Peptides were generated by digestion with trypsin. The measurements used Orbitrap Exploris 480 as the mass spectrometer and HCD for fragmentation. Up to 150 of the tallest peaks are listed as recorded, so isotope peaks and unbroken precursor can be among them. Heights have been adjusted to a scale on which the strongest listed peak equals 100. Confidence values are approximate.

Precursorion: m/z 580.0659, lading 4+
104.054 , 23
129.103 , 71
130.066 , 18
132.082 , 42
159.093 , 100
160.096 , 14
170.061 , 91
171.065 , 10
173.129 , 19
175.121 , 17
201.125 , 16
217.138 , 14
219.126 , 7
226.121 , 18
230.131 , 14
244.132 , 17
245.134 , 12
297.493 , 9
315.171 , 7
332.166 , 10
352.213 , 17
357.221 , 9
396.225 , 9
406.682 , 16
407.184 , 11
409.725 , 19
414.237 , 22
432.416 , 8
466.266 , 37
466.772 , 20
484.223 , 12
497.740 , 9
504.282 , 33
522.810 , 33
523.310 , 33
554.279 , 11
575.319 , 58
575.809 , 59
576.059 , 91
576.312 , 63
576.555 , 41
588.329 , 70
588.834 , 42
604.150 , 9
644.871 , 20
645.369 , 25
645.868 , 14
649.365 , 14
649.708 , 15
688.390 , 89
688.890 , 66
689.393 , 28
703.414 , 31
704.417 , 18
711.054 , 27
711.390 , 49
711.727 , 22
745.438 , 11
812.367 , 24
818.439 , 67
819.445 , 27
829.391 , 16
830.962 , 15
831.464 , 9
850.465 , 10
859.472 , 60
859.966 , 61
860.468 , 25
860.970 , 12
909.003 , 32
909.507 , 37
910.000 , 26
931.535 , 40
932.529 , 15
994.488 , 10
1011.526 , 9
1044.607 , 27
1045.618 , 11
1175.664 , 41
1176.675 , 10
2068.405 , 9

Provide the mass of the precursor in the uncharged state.
2316.234 Da, from (m/z − 1.00728) × 4.

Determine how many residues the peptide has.
21 residues long.

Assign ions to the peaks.
104.054 → M immonium
159.093 → W immonium
160.096 → W immonium iso1
173.129 → internal-IS-CO
175.121 → y1
201.125 → internal-IS
217.138 → internal-IM-CO
230.131 → a2
244.132 → y4-NH3++
245.134 → internal-IM
315.171 → internal-ADK
332.166 → internal-SIM
352.213 → y6++
406.682 → b8-NH3++
407.184 → b8-NH3++ iso1
409.725 → y7++
414.237 → internal-ADKV
466.266 → y8++
466.772 → y8++ iso1
484.223 → b4-NH3
504.282 → y4
522.810 → y9++
523.310 → y9++ iso1
575.319 → y5
575.809 → parent-NH3++++
576.059 → parent-NH3++++ iso1
576.312 → parent-NH3++++ iso2
588.329 → y10++
588.834 → y10++ iso1
644.871 → y11++
645.369 → y11++ iso1
645.868 → y11++ iso2
688.390 → y12++
688.890 → y12++ iso1
689.393 → y12++ iso2
703.414 → y6
704.417 → y6 iso1
711.054 → y20+++
711.390 → y20+++ iso1
711.727 → y20+++ iso2
812.367 → b8-NH3
818.439 → y7
819.445 → y7 iso1
829.391 → b8
830.962 → y15++
831.464 → y15++ iso1
850.465 → y16-H2O++
859.472 → y16++
909.003 → y17++
909.507 → y17++ iso1
931.535 → y8
1044.607 → y9
1045.618 → y9 iso1
1175.664 → y10
1176.675 → y10 iso1

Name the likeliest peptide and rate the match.
* WADKVGGDISIMLLDKASLER 99%